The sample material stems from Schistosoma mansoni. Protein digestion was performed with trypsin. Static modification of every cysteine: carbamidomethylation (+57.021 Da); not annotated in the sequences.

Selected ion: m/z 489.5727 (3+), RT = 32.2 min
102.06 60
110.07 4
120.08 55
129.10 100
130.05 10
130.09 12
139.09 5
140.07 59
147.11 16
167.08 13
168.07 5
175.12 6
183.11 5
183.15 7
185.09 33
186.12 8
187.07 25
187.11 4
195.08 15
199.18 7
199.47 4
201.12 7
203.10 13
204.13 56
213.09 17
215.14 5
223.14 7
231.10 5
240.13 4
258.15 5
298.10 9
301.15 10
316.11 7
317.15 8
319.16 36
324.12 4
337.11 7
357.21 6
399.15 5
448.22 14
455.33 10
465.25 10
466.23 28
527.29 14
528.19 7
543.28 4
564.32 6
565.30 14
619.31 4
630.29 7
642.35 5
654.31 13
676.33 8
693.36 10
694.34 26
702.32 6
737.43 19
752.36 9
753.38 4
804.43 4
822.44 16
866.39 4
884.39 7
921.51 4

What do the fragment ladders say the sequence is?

The 3+ precursor ion, m/z 489.5727, has neutral mass 1465.696 Da.

y series, C-terminal residue first, counted from water plus a proton (19.018):
y1 147.11: +128.09 = K
y2 204.13: +57.02 = G
y3 319.16: +115.03 = maybe D
y4 466.23: +147.07 = F
y5 565.30: +99.07 = V
y6 694.34: +129.04 = E
y7 822.44: +128.10 = K
y8 921.51: +99.07 = V
Beyond the last y ion, up to the whole peptide (MH+): 545.19 = an unread stretch

From these steps alone: (545.19 Da)VKEVF(115.03 Da)GK.

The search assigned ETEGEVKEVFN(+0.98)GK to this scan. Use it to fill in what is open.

545.19: ETEGE, 545.197 by calculation
115.03: N(+0.98), 115.027 by calculation
The peptide's calculated mass is 1465.694 Da.

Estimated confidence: very high
Fragment annotation: 147.11 [y1], 204.13 [y2], 319.16 [y3], 466.23 [y4], 565.30 [y5], 694.34 [y6], 822.44 [y7], 921.51 [y8], 231.10 [b2], 129.10 [y1-H2O], 130.09 [y1-NH3], 186.12 [y2-H2O], 187.11 [y2-NH3], 301.15 [y3-H2O], 448.22 [y4-H2O], 676.33 [y6-H2O], 804.43 [y7-H2O], 213.09 [b2-H2O], 399.15 [b4-H2O], 528.19 [b5-H2O], 884.39 [b8-H2O], 102.06 [a1], 203.10 [a2], 187.07 [EG internal], 240.13 [KE-H2O internal], 258.15 [KE internal], 298.10 [EGE-H2O internal], 316.11 [EGE internal], 357.21 [EVK internal], 120.08 [Imm-F]